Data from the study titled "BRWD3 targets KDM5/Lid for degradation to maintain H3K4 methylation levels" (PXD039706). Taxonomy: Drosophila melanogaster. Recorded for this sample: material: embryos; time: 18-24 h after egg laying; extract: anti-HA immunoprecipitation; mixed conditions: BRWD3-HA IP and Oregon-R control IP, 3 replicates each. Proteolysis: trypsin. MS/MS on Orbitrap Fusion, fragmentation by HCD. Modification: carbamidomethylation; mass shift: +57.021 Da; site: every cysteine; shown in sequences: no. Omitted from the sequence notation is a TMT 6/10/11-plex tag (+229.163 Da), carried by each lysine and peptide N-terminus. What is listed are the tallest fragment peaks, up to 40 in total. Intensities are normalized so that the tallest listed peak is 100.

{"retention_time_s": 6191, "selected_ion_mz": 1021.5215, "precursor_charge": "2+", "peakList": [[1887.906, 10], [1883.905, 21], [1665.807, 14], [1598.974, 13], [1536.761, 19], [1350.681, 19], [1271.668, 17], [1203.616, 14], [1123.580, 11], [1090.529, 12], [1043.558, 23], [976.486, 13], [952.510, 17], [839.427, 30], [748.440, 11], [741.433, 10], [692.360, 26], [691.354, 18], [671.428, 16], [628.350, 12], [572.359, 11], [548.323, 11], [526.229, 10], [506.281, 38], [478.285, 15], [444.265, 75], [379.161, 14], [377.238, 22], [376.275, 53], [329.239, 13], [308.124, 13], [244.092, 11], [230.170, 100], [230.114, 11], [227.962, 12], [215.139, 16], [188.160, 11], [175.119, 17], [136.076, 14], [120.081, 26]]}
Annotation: {"Imm-F": 120.081, "y1": 175.119, "whole tag": 230.170, "b1": 377.238, "a2": 478.285, "b2": 506.281, "y6": 691.354, "b3": 692.360, "b4": 839.427, "b5": 952.510, "y9": 976.486, "y10": 1090.529, "b7": 1123.580, "y11": 1203.616, "y12": 1350.681, "y13": 1536.761, "y14": 1665.807}
Proposed sequence: FEWFINGVELQMGSR, firm, 99%
Elemental formula: C91[13C]4H141N22[15N]O25S | Monoisotopic mass: 2041.0294 Da | Mass error: -0.5 ppm | Bonds covered: 9 of 14 | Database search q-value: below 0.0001 | Source protein: Titin (sls, Q9I7U4) | Position in protein: 2522-2536 | Residues the ladder does not order: V8-E9, L10-S14